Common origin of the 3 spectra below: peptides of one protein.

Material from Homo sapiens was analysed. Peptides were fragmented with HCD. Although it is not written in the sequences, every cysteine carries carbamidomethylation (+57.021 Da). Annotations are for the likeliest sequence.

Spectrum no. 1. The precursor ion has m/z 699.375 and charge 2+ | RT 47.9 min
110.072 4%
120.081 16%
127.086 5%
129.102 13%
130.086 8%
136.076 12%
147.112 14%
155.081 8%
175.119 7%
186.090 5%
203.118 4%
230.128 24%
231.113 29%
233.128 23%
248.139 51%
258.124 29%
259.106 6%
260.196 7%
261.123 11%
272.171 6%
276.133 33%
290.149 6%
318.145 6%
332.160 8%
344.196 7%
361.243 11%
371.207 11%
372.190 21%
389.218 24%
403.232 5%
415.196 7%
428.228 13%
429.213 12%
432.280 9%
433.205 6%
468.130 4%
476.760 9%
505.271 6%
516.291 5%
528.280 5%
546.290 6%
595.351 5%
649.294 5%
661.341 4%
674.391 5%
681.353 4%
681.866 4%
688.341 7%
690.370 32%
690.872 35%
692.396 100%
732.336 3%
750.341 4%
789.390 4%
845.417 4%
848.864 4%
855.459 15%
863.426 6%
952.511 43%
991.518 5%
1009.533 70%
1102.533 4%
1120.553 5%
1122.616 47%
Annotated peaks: 147.112 (y1) | 260.196 (y2) | 361.243 (y3) | 432.280 (y4) | 692.396 (y6) | 855.459 (y7) | 952.511 (y8) | 476.760 (y8²⁺) | 1009.533 (y9) | 505.271 (y9²⁺) | 1122.616 (y10) | 276.133 (b2) | 389.218 (b3) | 129.102 (y1-H2O) | 130.086 (y1-NH3) | 674.391 (y6-H2O) | 991.518 (y9-H2O) | 258.124 (b2-H2O) | 259.106 (b2-NH3) | 371.207 (b3-H2O) | 372.190 (b3-NH3) | 429.213 (b4-NH3) | 688.341 (b6-H2O) | 1120.553 (b10-H2O) | 248.139 (a2) | 690.370 (precursor-H2O²⁺) | 127.086 (internal GP-CO) | 155.081 (internal GP) | 233.128 (internal PY-CO) | 261.123 (internal PY) | 318.145 (internal GPY) | 332.160 (internal PYA) | 415.196 (internal GPYP) | 433.205 (internal PYAT) | 546.290 (internal PYATL) | 120.081 (immonium F) | 136.076 (immonium Y) | 690.872 (precursor-H2O²⁺ 13C)
Peptide: QFLGPYPYATLK
Posterior probability: 0.99
Could also be: none close

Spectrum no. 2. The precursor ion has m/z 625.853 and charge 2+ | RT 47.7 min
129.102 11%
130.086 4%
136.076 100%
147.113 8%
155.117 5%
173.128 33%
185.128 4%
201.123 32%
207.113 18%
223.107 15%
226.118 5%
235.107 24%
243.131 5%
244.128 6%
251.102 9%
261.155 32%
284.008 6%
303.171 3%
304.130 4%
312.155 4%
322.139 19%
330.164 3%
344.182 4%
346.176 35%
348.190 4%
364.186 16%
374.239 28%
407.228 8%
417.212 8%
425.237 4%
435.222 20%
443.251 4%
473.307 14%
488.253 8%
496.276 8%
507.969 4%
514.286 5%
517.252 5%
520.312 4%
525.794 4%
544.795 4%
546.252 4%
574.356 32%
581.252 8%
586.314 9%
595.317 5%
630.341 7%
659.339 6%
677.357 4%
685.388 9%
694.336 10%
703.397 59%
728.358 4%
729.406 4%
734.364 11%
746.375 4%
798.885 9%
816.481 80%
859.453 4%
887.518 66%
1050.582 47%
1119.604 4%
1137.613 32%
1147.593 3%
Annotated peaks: 147.113 (y1) | 261.155 (y2) | 374.239 (y3) | 473.307 (y4) | 574.356 (y5) | 703.397 (y6) | 816.481 (y7) | 887.518 (y8) | 1050.582 (y9) | 525.794 (y9²⁺) | 1137.613 (y10) | 201.123 (b2) | 364.186 (b3) | 435.222 (b4) | 129.102 (y1-H2O) | 130.086 (y1-NH3) | 244.128 (y2-NH3) | 685.388 (y6-H2O) | 1119.604 (y10-H2O) | 346.176 (b3-H2O) | 417.212 (b4-H2O) | 659.339 (b6-H2O) | 859.453 (b8-H2O) | 173.128 (a2) | 407.228 (a4) | 185.128 (internal AL) | 207.113 (internal YA-CO) | 223.107 (internal SY-CO) | 235.107 (internal YA) | 251.102 (internal SY) | 304.130 (internal SYA-H2O) | 312.155 (internal ETV-H2O) | 322.139 (internal SYA) | 330.164 (internal ETV) | 344.182 (internal LET) | 348.190 (internal YAL) | 443.251 (internal LETV) | 136.076 (immonium Y)
Peptide: LSYALETVLNK
Posterior probability: 0.99
Could also be: none close

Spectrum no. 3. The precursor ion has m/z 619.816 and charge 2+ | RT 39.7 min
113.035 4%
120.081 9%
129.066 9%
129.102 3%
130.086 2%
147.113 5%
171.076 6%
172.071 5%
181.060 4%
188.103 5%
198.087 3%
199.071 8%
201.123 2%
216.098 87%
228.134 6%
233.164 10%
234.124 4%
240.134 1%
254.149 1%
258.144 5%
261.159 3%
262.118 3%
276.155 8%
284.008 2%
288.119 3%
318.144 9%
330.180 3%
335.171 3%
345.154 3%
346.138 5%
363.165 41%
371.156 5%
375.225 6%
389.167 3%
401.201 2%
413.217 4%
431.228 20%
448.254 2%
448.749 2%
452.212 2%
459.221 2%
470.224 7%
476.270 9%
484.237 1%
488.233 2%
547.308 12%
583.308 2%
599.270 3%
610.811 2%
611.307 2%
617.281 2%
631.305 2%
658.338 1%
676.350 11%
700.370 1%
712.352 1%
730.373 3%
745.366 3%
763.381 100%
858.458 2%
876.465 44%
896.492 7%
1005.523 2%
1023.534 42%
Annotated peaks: 147.113 (y1) | 276.155 (y2) | 375.225 (y3) | 476.270 (y4) | 547.308 (y5) | 676.350 (y6) | 763.381 (y7) | 876.465 (y8) | 1023.534 (y9) | 216.098 (b2) | 363.165 (b3) | 129.102 (y1-H2O) | 130.086 (y1-NH3) | 258.144 (y2-H2O) | 658.338 (y6-H2O) | 858.458 (y8-H2O) | 1005.523 (y9-H2O) | 198.087 (b2-H2O) | 199.071 (b2-NH3) | 345.154 (b3-H2O) | 346.138 (b3-NH3) | 459.221 (b4-NH3) | 188.103 (a2) | 335.171 (a3) | 610.811 (precursor-H2O²⁺) | 611.307 (precursor-NH3²⁺) | 201.123 (internal IS) | 233.164 (internal FI-CO) | 234.124 (internal NF-CO) | 261.159 (internal FI) | 262.118 (internal NF) | 288.119 (internal SEA) | 389.167 (internal SEAT) | 401.201 (internal ISEA) | 120.081 (immonium F)
Peptide: TNFISEATVEK
Posterior probability: 0.99
Could also be: none close

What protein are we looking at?
Protein AAR2 homolog (AAR2, Q9Y312).

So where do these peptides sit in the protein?
QFLGPYPYATLK (120-131), TNFISEATVEK (137-147), LSYALETVLNK (232-242).

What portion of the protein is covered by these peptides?
Coverage: 34 of 384 residues, 9%.